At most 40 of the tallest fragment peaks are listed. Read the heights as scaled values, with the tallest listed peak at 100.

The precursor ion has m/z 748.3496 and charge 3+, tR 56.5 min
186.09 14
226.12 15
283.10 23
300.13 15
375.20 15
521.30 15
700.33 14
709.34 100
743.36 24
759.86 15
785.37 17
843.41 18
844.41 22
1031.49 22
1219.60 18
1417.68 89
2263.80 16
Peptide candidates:
- NGQEAGPATPTSTTSHMLASER | high
Chemical formula: C90H147N29O36S
Calculated monoisotopic mass: 2242.0284 Da
Error: -0.6 ppm
Intensity explained: 72%
Bonds covered: 5 of 21
Residues whose order the peaks leave open: N1-Q3, E4-A8, P10-T13, T14-S15, H16-R22
Fragment matches:
186.09 14 int(GQ)
226.12 15 int(AGP)
283.10 23 b3-NH3
300.13 15 b3
375.20 15 ?
521.30 15 ?
700.33 14 y13-H2O++
709.34 100 y13++
743.36 24 ?
759.86 15 y14++
785.37 17 ?
843.41 18 y7
844.41 22 ?
1031.49 22 y9
1219.60 18 ?
1417.68 89 y13
2263.80 16 ?

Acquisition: The sample analysed here came from Mus musculus. Proteolysis: trypsin. Note that the data were acquired on Orbitrap Exploris 480 with HCD fragmentation.